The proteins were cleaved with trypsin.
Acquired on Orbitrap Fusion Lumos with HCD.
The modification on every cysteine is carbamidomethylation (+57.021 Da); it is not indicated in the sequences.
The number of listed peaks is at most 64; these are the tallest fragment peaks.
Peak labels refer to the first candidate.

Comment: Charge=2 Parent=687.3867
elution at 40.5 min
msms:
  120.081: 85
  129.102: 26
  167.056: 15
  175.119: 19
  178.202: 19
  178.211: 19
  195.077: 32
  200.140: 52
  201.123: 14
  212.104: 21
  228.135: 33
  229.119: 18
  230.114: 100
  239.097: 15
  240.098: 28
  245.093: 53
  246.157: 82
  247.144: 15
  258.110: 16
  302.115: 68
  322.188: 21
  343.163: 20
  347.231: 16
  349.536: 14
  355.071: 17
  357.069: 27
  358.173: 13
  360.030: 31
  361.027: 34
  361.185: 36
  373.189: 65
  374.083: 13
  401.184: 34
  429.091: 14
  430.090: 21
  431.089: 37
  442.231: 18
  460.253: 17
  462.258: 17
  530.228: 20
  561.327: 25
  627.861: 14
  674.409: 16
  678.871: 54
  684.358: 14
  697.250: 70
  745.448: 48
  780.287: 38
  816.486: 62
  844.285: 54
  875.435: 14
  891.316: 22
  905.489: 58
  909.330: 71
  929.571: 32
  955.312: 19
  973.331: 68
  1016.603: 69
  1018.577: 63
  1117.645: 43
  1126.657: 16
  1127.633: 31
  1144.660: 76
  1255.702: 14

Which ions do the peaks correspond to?
y3 (347.231); y4 (462.258); y5 (561.327); y6 (674.409); y7 (745.448); y8 (816.486); y9 (929.571); y10 (1016.603); y11 (1144.660); b2 (230.114); b3 (358.173); y1-H2O (129.102); y11-H2O (1126.657); y11-NH3 (1127.633); y12-NH3 (1255.702); y12-H2O++ (627.861); b2-H2O (212.104); p-NH3++ (678.871)

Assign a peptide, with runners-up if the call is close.
TQQSLAAIVDSLK
Posterior probability: 99%
Lower-ranked matches: -

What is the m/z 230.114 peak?
m/z 230.114 represents b2, namely the first 2 residues (TQ), charge 1+.

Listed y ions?
y3, y4, y5, y6, y7, y8, y9, y10 and y11.